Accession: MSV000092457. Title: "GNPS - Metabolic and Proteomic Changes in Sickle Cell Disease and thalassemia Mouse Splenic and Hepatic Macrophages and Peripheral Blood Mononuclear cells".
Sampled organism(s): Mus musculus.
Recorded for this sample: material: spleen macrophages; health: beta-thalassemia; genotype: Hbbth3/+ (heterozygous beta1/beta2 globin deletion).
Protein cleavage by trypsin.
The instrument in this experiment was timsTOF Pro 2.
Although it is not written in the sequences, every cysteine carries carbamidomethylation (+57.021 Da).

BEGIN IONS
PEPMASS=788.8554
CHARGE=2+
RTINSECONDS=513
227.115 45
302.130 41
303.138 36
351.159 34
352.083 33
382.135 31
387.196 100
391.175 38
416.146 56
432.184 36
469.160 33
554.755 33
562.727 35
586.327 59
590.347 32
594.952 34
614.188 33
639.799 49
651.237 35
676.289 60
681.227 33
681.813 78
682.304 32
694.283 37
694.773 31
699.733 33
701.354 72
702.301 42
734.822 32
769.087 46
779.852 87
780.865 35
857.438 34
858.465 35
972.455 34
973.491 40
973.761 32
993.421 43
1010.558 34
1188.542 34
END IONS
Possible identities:
#1 VDSSSEDGVDAKPDR: 0.99
Chemical formula: C62H101N19O29 | Calculated mass: 1575.7013 Da | Precursor error: -3.2 ppm | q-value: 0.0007 | Neutral mass: 1575.696 Da
Ion assignments: 387.20 [y3], 586.33 [y5], 701.35 [y6], 857.44 [y8], 1188.54 [y11], 681.81 [y13²⁺], 302.13 [b3], 779.85 [prec-H2O²⁺]